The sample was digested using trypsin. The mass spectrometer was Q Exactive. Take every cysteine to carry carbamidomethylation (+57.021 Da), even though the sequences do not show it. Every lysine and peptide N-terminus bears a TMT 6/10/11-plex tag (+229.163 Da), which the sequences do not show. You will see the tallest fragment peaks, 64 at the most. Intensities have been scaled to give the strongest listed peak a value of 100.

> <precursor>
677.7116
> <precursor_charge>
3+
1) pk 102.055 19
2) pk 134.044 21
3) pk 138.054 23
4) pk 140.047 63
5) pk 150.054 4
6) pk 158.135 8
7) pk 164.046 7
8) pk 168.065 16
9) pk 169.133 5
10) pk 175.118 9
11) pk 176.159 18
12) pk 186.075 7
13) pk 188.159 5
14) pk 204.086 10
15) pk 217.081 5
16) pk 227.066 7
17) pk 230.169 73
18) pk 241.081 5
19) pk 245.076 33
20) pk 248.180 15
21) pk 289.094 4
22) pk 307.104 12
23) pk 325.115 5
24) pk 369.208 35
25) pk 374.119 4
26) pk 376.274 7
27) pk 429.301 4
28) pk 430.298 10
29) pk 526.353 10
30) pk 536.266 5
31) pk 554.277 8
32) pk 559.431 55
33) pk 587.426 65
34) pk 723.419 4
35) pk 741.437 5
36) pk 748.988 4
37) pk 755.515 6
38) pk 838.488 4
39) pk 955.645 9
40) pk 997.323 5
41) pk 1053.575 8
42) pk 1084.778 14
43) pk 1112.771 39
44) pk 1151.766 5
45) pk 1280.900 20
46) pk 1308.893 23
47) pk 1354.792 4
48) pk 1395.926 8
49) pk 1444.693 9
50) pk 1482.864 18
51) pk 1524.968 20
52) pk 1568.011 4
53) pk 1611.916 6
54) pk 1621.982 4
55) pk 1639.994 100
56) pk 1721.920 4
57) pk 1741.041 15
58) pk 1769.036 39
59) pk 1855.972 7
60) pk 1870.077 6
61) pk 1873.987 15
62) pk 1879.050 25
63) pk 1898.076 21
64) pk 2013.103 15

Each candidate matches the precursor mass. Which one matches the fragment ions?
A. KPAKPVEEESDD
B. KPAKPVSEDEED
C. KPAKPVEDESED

Option B.

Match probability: 0.99
Ion assignments: imm(E) = 102.055, y1 = 134.044, internal SE = 217.081, intact tag = 230.169, y2-H2O = 245.076, y3-H2O = 374.119, internal AK = 429.301, internal PAK = 526.353, a1 = 559.431, b1 = 587.426, b3 = 755.515, a4 = 1084.778, b4 = 1112.771, a6 = 1280.900, b6 = 1308.893, b7 = 1395.926, y11 = 1444.693, b8 = 1524.968, b9-H2O = 1621.982, b9 = 1639.994, a10 = 1741.041, b10 = 1769.036, a11 = 1870.077, b11 = 1898.076